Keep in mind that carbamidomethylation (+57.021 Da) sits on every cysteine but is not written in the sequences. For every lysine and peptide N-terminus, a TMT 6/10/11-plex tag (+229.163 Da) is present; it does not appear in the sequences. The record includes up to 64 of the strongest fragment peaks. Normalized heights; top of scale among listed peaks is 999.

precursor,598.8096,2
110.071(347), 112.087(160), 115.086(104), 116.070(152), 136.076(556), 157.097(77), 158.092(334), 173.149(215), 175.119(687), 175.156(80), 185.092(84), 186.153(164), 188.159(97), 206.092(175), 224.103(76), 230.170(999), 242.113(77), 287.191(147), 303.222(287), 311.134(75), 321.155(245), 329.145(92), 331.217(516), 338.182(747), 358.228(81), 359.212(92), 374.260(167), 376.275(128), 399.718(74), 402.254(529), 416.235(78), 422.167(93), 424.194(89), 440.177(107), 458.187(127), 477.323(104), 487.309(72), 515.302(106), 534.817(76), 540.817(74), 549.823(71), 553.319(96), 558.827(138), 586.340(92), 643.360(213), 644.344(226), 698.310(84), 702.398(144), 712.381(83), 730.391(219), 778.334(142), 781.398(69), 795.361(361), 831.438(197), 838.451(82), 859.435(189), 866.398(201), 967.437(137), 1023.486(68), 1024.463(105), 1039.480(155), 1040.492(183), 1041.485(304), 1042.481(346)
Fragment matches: 175.119 [y1], 338.182 [y2], 698.310 [y6], 795.361 [y7], 866.398 [y8], 331.217 [b1], 402.254 [b2], 586.340 [b4], 643.360 [b5], 730.391 [b6], 859.435 [b7], 158.092 [y1-NH3], 321.155 [y2-NH3], 778.334 [y7-NH3], 712.381 [b6-H2O], 303.222 [a1], 374.260 [a2], 702.398 [a6], 831.438 [a7], 157.097 [int PS-CO], 185.092 [int PS], 224.103 [int PSG-H2O], 242.113 [int PSG], 329.145 [int PSGS], 458.187 [int PSGSE], 112.087 [imm R-NH3], 136.076 [imm Y], 230.170 [cleaved tag]
Ranking:
  TAPSGSEYR | near certain
Monoisotopic mass: 1195.6036 Da
Organism: Homo sapiens
Residues the ladder does not order: none

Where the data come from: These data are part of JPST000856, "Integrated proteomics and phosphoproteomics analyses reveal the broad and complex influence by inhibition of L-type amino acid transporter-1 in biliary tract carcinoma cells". Taxonomy: Homo sapiens. The sample: strain: KKU-055; material: biliary tract cancer cells; extract: whole proteome. Proteins were proteolysed with trypsin. Instrument = Q Exactive.